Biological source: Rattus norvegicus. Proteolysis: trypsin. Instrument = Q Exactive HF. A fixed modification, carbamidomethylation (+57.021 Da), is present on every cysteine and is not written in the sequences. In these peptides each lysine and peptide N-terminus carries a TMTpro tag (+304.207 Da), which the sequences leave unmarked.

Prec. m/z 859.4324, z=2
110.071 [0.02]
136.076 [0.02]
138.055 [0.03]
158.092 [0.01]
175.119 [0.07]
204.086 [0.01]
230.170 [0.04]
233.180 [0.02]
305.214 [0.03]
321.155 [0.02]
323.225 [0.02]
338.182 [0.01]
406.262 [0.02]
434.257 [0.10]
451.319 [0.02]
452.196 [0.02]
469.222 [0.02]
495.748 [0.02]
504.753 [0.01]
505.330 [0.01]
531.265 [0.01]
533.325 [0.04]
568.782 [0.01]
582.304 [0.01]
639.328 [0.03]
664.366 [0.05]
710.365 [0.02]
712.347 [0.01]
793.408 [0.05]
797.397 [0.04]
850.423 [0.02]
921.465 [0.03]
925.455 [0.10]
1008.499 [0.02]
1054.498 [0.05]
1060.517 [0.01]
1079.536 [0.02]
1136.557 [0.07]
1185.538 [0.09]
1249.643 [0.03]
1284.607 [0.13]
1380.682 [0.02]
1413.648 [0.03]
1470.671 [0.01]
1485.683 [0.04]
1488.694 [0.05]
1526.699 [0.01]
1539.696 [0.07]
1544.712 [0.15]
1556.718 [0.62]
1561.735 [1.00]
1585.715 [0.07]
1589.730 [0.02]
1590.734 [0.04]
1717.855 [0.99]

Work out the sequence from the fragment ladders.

Precursor m/z 859.4324, charge 2+, neutral mass 1716.850 Da.

Reading the y ions from the C-terminus, with water plus a proton (19.018) as the start:
y1 175.119: +156.101 = R
y2 338.182: +163.063 = Y
y3 469.222: +131.040 = M
y4 582.304: +113.082 = L/I
y5 639.328: +57.024 = G
y6 710.365: +71.037 = A
y7 797.397: +87.032 = S
y8 925.455: +128.058 = Q
y9 1054.498: +129.043 = E
y10 1185.538: +131.040 = M
y11 1284.607: +99.069 = V
Step from the final y ion to the whole peptide (MH+): 433.25 = E with the terminal +304.21

From the N-terminus, the b series, with one proton (1.007) as its origin:
b1 434.257: +433.250 = E with the terminal +304.21
b2 533.325: +99.068 = V
b3 664.366: +131.041 = M
b4 793.408: +129.042 = E
b5 921.465: +128.057 = Q
b6 1008.499: +87.034 = S
b7 1079.536: +71.037 = A
b8 1136.557: +57.021 = G
b9 1249.643: +113.086 = L/I
b10 1380.682: +131.039 = M
End of the b ladder to MH+ - H2O: 319.16 = possibly R + Y

We match the spectrum to EVMEQSAGIMYR, calculated mass 1716.850 Da. These steps cannot tell L from I.

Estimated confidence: 99%
Peak annotations: 136.076 imm. Y | 158.092 y1-NH3 | 175.119 y1 | 305.214 cleaved tag | 321.155 y2-NH3 | 338.182 y2 | 406.262 a1 | 434.257 b1 | 452.196 y3-NH3 | 469.222 y3 | 505.330 a2 | 533.325 b2 | 582.304 y4 | 639.328 y5 | 664.366 b3 | 710.365 y6 | 793.408 b4 | 797.397 y7 | 850.423 p-H2O++ | 921.465 b5 | 925.455 y8 | 1008.499 b6 | 1054.498 y9 | 1079.536 b7 | 1136.557 b8 | 1185.538 y10 | 1249.643 b9 | 1284.607 y11 | 1380.682 b10 | 1717.855 p